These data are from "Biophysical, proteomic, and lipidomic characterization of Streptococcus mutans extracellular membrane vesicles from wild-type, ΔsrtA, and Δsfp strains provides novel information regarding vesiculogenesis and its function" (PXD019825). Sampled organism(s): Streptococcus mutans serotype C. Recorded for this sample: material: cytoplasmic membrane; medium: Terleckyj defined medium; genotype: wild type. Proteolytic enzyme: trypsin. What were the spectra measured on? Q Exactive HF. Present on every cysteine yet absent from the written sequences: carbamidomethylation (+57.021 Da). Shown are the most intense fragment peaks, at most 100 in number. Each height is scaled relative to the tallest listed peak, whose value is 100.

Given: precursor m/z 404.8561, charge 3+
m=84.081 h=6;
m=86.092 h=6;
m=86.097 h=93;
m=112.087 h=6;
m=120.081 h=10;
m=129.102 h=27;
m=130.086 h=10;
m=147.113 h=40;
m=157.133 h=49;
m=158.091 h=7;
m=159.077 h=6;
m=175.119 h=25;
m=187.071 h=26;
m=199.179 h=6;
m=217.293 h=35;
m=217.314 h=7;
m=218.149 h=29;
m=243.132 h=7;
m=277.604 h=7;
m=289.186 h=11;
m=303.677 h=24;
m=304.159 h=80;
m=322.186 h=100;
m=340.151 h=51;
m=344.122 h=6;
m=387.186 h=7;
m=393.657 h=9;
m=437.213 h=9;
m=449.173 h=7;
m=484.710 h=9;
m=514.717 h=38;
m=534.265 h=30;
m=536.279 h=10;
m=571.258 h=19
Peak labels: 86.10: L/I immonium | 112.09: R-NH3 immonium | 120.08: F immonium | 157.13: a2 | 158.09: y1-NH3 | 175.12: y1 | 243.13: internal-LE | 322.19: y2 | 344.12: y5++ | 393.66: y6++ | 437.21: y3 | 449.17: y7-H2O++ | 514.72: y8++ | 534.27: y4 | 571.26: y9++
Putative IDs:
1) ALLEVDPDFR plus a calcium ion in place of two protons (+37.947 Da), site not determined: 0.90
Protein's organism: Streptococcus mutans